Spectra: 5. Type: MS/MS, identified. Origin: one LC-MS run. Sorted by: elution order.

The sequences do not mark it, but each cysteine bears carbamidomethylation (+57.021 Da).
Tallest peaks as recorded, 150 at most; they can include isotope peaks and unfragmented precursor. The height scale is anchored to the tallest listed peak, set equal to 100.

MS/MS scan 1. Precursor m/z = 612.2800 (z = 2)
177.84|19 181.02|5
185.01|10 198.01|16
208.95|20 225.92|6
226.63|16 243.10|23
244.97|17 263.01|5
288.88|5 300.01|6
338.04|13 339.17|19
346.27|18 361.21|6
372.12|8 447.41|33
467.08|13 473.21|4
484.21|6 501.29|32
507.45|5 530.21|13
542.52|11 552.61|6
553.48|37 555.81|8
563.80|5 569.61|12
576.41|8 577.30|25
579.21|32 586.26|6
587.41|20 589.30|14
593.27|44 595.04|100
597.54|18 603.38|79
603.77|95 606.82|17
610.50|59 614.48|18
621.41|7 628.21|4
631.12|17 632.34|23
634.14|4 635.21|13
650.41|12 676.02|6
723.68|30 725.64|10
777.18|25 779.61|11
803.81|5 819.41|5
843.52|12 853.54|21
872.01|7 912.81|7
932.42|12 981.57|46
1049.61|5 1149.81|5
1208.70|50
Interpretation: NQEEIYTGNR
Match probability: 99%
Theoretical neutral mass: 1222.5578 Da; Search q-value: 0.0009
Annotation:
603.77: parent-H2O²⁺
981.57: y8
447.41: y4
501.29: b4
723.68: y6
243.10: b2
346.27: y3
614.48: b5
372.12: b3
484.21: b4-NH3
1049.61: b9
473.21: a4

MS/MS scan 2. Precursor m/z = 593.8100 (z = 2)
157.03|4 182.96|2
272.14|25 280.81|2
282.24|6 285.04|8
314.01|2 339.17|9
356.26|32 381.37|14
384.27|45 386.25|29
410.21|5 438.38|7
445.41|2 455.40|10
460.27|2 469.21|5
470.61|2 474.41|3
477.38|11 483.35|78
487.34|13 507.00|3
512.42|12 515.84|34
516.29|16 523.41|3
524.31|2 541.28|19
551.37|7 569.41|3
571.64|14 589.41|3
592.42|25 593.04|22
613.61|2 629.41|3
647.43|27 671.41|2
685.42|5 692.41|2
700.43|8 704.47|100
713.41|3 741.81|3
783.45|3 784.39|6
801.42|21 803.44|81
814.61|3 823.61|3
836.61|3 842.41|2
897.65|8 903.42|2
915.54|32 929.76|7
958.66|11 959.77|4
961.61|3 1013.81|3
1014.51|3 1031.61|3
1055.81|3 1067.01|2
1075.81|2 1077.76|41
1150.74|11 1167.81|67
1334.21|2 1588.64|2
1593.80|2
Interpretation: GVAGVVGCTNPR
Match probability: 99%
Theoretical neutral mass: 1185.5924 Da; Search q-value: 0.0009
Annotation:
704.47: y6
803.44: y7
483.35: b6
384.27: b5
515.84: y10²⁺
356.26: a5
915.54: b10
386.25: y3
647.43: y5
272.14: y2
801.42: b9
487.34: y4
512.42: a7
455.40: a6
700.43: b8
784.39: b9-NH3
469.21: y4-H2O
629.41: y5-H2O
783.45: b9-H2O

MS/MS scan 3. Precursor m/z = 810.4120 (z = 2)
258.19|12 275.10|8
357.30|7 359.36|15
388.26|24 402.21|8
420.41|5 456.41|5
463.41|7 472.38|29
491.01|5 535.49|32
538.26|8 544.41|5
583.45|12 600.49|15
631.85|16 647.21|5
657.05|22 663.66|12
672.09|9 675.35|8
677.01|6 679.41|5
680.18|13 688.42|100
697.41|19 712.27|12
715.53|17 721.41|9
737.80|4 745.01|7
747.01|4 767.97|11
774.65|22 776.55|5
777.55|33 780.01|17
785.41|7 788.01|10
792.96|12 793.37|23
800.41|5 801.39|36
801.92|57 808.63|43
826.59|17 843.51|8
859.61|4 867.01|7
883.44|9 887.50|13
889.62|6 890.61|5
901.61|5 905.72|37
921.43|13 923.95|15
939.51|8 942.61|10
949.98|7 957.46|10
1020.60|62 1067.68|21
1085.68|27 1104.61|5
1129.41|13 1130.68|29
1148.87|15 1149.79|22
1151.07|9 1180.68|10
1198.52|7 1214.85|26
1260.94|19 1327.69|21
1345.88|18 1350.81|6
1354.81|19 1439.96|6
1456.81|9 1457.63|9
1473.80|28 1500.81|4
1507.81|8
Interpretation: MLNLQDQNQFLQK
Match probability: 99%
Theoretical neutral mass: 1618.8137 Da; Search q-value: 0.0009
Annotation:
688.42: y11²⁺
1020.60: y8
905.72: y7
801.39: parent-H2O²⁺
777.55: y6
535.49: y4
472.38: b4
1130.68: y9-H2O
1473.80: b12
1085.68: b9
388.26: y3
1327.69: b11-H2O
1067.68: b9-H2O
697.41: b6-H2O
1345.88: b11
826.59: b7-NH3
715.53: b6
359.36: b3
600.49: b5
1148.87: y9
663.66: y5
583.45: b5-NH3
258.19: y2-NH3
957.46: b8
1456.81: b12-NH3
1457.63: b12-NH3 M+1
843.51: b7
275.10: y2
939.51: b8-H2O
745.01: y12²⁺
679.41: y11-H2O²⁺

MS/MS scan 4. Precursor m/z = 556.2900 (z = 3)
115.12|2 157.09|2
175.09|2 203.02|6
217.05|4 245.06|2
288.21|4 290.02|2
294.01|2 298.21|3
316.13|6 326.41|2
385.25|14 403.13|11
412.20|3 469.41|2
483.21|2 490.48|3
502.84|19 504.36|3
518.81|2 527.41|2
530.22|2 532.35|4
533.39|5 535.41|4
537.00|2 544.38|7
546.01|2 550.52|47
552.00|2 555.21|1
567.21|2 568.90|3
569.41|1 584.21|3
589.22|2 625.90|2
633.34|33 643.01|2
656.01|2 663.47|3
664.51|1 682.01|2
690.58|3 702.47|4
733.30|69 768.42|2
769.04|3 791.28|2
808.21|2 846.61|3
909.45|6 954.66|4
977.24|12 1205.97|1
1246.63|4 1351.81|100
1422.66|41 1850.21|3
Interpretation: SDLSFIGTWKDEIR
Match probability: 99%
Theoretical neutral mass: 1665.8362 Da; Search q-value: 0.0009
Annotation:
1351.81: y11
733.30: y12²⁺
502.84: y8²⁺
385.25: b4-H2O
403.13: b4
316.13: b3
203.02: b2
702.47: b7-H2O
1246.63: y10-H2O
690.58: b12²⁺
846.61: y6
504.36: b9²⁺
663.47: b6
298.21: b3-H2O
527.41: y13³⁺
664.51: b6 M+1

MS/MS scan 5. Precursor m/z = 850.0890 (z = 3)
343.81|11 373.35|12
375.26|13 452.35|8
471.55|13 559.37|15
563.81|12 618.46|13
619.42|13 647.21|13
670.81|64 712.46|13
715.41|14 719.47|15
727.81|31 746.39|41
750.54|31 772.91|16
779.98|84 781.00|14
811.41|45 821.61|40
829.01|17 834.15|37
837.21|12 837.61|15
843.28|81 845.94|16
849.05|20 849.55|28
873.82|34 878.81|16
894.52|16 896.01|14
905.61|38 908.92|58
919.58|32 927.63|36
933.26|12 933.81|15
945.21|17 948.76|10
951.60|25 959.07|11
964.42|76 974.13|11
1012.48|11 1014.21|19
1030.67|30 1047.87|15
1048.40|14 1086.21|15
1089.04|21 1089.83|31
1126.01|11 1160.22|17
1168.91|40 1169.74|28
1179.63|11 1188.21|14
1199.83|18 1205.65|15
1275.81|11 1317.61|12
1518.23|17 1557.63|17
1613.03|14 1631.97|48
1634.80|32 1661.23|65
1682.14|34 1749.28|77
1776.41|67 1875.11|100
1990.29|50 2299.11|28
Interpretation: VLCDADVDAADLHLLTNPDILVR
Match probability: 90%
Theoretical neutral mass: 2547.3003 Da; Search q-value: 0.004
Annotation:
1875.11: y17
1776.41: y16
1661.23: y15
1990.29: y18
811.41: b15²⁺
1168.91: y21²⁺
927.63: y8
1030.67: b10
1089.04: y20²⁺
559.37: b5
712.46: y6
373.35: b3
1012.48: b10-H2O

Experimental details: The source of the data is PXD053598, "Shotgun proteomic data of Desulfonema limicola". The sample material stems from Desulfonema limicola str. Jadebusen. Cell pellets lysed in urea/thiourea buffer, reduced, alkylated, trypsin in-solution digest; 1 µg peptides on nanoRSLC trap plus 25 cm C18 column, 240-min gradient, captive spray ESI positive, amaZon speed ETD ion trap, top-20 MS/MS. Experimental condition: strain: Jadebusen; material: cells; extract: whole-cell urea/thiourea lysate, tryptic in-solution digest (shotgun). The enzyme used for digestion was trypsin. Recorded on Bruker Daltonics amaZon series. Fragments were measured at unit resolution, so match them within 0.5 m/z.